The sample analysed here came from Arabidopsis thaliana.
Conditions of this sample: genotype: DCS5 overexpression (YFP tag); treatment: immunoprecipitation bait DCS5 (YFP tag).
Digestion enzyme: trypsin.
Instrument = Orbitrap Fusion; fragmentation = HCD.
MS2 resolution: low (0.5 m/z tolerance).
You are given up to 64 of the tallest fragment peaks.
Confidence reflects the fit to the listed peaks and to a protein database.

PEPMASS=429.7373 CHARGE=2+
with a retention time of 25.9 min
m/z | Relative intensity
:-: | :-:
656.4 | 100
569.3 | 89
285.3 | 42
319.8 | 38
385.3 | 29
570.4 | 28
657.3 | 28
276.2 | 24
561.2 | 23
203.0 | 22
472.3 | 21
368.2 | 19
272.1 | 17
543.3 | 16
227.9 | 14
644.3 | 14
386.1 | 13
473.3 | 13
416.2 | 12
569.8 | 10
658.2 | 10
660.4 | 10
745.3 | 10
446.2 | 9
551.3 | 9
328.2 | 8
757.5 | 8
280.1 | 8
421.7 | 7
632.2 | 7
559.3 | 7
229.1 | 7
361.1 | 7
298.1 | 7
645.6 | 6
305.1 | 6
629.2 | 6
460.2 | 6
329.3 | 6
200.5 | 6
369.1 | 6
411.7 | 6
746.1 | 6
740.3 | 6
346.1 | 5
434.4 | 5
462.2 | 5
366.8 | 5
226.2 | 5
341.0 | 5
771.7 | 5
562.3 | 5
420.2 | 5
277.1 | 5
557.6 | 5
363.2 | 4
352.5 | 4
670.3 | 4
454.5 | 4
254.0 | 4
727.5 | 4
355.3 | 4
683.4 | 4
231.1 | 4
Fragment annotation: y6 656.4 | y5 569.3 | y5^2+ 285.3 | y6-H2O^2+ 319.8 | y3 385.3 | y6 iso1 657.3 | b2 203.0 | y4 472.3 | y3-NH3 368.2 | b3-H2O 272.1 | a6 543.3 | a5 446.2 | y5-H2O 551.3 | y7 757.5 | y3-NH3 iso1 369.1
Suggested sequence: TTSPSPLR
Est. probability: 0.90
Molecular formula: C36H63N11O13; Calculated monoisotopic mass: 857.4607 Da; Share of listed intensity explained: 54%; Order not fixed by the main ion series: P6-R8